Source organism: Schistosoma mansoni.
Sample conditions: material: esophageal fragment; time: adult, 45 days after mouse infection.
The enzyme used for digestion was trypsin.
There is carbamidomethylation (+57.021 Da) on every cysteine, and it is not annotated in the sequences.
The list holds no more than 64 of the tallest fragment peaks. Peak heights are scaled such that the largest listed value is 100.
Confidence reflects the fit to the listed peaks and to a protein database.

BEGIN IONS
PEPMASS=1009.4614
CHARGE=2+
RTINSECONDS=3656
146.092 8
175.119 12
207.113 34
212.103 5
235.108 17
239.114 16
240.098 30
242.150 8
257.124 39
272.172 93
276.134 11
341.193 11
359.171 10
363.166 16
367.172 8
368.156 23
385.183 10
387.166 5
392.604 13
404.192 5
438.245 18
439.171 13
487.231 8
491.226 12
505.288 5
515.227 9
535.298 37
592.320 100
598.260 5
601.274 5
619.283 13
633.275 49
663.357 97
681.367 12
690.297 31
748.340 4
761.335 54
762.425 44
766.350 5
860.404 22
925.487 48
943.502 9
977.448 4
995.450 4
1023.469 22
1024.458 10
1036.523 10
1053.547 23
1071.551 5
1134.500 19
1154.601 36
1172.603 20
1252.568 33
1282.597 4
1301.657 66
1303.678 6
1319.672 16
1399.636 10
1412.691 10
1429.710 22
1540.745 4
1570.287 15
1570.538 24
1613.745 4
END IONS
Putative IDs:
- SFQQQFTQYVAGPPS(ph)PR (99%)
Modifications: phosphorylation on S15; Calculated monoisotopic mass: 2016.9095 Da; Error: -0.6 ppm; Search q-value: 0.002; Neutral mass: 2016.908 Da
Annotated peaks: 175.119 [y1], 272.172 [y2], 439.171 [y3], 633.275 [y5], 690.297 [y6], 761.335 [y7], 860.404 [y8], 1023.469 [y9], 1252.568 [y11], 1399.636 [y12], 235.108 [b2], 363.166 [b3], 491.226 [b4], 619.283 [b5], 766.350 [b6], 995.450 [b8], 341.193 [y3-H3PO4], 438.245 [y4-H3PO4], 535.298 [y5-H3PO4], 592.320 [y6-H3PO4], 663.357 [y7-H3PO4], 762.425 [y8-H3PO4], 925.487 [y9-H3PO4], 1053.547 [y10-H3PO4], 1134.500 [y10-NH3], 1154.601 [y11-H3PO4], 1301.657 [y12-H3PO4], 1429.710 [y13-H3PO4], 601.274 [b5-H2O], 748.340 [b6-H2O], 977.448 [b8-H2O], 207.113 [a2], 257.124 [internal-QQ], 276.134 [internal-FQ], 385.183 [internal-QQQ], 404.192 [internal-FQQ]